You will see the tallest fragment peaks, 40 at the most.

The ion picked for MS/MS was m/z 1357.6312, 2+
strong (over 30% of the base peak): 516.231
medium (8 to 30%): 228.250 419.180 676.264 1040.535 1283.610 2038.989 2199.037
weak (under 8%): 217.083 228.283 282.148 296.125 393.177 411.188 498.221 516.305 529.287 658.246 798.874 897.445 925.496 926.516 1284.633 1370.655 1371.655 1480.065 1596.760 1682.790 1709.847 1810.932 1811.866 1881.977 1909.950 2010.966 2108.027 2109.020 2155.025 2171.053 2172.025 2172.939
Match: VWSRPWIDQDSPEITVEC[Carbamidomethyl]PPSES (99%)
Calculated mass: 2713.2330 Da
Mass error: +5.5 ppm
Intensity explained: 75%
Cleavages seen: 11 of 22
Specificity: one end was not made by the enzyme
Peaks accounted for: 419.180 is y4, 516.231 is y5, 676.264 is y6, 529.287 is b4, 925.496 is b7, 1040.535 is b8, 1283.610 is b10, 1370.655 is b11, 1596.760 is b13, 798.874 is b13²⁺, 1709.847 is b14, 1909.950 is b16, 2038.989 is b17, 2199.037 is b18, 217.083 is y2-H2O, 498.221 is y5-H2O, 658.246 is y6-H2O, 897.445 is b15-NH3²⁺, 282.148 is int PPS, 411.188 is int PPSE, 1371.655 is b11 isotope

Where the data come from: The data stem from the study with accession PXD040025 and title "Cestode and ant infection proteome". Taxon: Temnothorax nylanderi. Proteins were cut into peptides with trypsin. Instrument: Q Exactive HF (fragmentation by HCD).